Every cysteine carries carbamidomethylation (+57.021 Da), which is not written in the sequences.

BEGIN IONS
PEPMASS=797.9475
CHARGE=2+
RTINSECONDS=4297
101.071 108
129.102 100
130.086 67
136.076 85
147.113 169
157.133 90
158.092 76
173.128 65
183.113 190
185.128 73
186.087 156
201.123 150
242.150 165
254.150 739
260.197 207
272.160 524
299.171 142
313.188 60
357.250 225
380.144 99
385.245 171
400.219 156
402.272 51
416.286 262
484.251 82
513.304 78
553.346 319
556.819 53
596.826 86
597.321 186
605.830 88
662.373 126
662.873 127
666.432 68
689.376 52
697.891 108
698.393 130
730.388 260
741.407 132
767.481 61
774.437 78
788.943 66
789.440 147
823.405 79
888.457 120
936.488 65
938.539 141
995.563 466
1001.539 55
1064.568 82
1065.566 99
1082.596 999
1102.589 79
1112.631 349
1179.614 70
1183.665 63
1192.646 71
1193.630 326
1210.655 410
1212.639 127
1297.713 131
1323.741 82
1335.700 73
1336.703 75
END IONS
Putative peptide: ISALQGSFKGVFVNK (prob. 98%)
Modified residues: none
Elemental formula: C74H119N19O20
Neutral mass: 1593.880 Da
Order not shown by the fragments: G6-S7, F8-N14
Fragment ions: 147.113 y1, 938.539 y8, 1082.596 y10, 1210.655 y11, 605.830 y11 2+, 1323.741 y12, 662.373 y12 2+, 697.891 y13 2+, 741.407 y14 2+, 201.123 b2, 272.160 b3, 385.245 b4, 513.304 b5, 129.102 y1-H2O, 130.086 y1-NH3, 1065.566 y10-NH3, 1192.646 y11-H2O, 1193.630 y11-NH3, 596.826 y11-H2O 2+, 597.321 y11-NH3 2+, 689.376 y13-NH3 2+, 183.113 b2-H2O, 254.150 b3-H2O, 173.128 a2, 357.250 a4, 788.943 parent-H2O 2+, 789.440 parent-NH3 2+, 157.133 internal AL-CO, 158.092 internal QG-CO, 185.128 internal AL, 186.087 internal QG, 242.150 internal LQ, 299.171 internal LQG, 313.188 internal ALQ, 400.219 internal SALQ, 101.071 imm(Q), 662.873 y12 2+ 13C, 698.393 y13 2+ 13C

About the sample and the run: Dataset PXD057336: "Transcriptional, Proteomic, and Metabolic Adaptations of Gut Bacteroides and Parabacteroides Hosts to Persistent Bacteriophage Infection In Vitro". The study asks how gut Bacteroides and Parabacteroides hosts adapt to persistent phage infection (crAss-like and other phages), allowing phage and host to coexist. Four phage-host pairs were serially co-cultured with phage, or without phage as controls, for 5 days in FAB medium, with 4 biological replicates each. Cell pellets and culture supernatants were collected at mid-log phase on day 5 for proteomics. Digestion of the proteins employed trypsin. Instrument used: Orbitrap Exploris 480. Fragmentation used: HCD.